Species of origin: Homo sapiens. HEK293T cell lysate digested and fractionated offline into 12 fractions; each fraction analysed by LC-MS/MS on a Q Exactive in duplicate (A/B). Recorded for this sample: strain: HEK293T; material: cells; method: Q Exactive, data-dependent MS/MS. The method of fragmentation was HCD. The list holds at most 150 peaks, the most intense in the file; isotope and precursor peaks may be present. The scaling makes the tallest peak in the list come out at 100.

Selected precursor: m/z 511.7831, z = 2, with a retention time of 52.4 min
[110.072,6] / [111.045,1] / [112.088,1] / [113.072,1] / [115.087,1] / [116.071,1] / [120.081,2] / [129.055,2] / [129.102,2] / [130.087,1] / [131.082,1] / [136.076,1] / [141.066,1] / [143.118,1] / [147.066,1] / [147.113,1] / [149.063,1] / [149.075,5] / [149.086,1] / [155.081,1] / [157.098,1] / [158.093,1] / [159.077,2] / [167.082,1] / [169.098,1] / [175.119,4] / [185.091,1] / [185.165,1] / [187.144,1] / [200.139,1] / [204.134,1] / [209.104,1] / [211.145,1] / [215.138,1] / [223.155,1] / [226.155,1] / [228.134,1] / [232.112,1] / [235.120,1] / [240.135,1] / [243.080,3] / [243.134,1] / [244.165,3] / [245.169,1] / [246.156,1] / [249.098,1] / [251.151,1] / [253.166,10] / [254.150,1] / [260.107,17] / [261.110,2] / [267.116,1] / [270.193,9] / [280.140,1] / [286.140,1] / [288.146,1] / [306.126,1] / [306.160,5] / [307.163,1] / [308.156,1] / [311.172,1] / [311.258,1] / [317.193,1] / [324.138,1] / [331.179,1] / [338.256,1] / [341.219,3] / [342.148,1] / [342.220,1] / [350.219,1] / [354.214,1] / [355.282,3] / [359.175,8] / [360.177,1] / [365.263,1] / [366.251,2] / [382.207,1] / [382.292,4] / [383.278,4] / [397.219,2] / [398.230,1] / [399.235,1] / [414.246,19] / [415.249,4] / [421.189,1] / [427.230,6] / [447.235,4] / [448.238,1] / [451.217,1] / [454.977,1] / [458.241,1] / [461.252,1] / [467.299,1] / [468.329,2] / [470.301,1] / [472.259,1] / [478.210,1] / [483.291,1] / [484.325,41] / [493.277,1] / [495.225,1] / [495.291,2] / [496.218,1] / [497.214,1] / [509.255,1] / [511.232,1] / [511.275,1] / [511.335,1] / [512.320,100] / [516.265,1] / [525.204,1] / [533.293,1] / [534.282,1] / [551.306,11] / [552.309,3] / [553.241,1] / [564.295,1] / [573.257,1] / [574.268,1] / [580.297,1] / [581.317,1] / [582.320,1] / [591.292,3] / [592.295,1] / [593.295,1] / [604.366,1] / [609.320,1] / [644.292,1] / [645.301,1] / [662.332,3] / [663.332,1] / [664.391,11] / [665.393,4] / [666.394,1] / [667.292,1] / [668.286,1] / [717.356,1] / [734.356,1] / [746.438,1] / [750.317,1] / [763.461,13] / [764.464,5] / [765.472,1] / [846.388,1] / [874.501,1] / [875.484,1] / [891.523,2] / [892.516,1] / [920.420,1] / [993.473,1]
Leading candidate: MQVLHPAAR, confident, 99%
Mods: none; Chemical formula: C44H75N15O11S; Calculated monoisotopic mass: 1021.5491 Da; Bond coverage: 8 of 8; Source protein: T-complex protein 1 subunit delta (CCT4, P50991); Residues: 81-89; Species: Homo sapiens; Observed mass: 1021.552 Da
Peak assignments:
ion	m/z
imm(H)	110.072
imm(R-NH3)	112.088
y1-NH3	158.093
int PA	169.098
y1	175.119
int QV-CO	200.139
int LH-CO	223.155
int QV	228.134
a2	232.112
int HP	235.120
int PAA	240.135
b2-NH3	243.080
y2	246.156
int LH	251.151
b2	260.107
b2 iso1	261.110
y3	317.193
a3	331.179
int QVL	341.219
b3-NH3	342.148
int QVL iso1	342.220
int VLH	350.219
b3	359.175
b3 iso1	360.177
y4-NH3	397.219
y4	414.246
y4 iso1	415.249
b4	472.259
y5-NH3	534.282
y5	551.306
y5 iso1	552.309
b5	609.320
y6	664.391
y6 iso1	665.393
y6 iso2	666.394
y7-NH3	746.438
y7	763.461
y7 iso1	764.464
y7 iso2	765.472
y8	891.523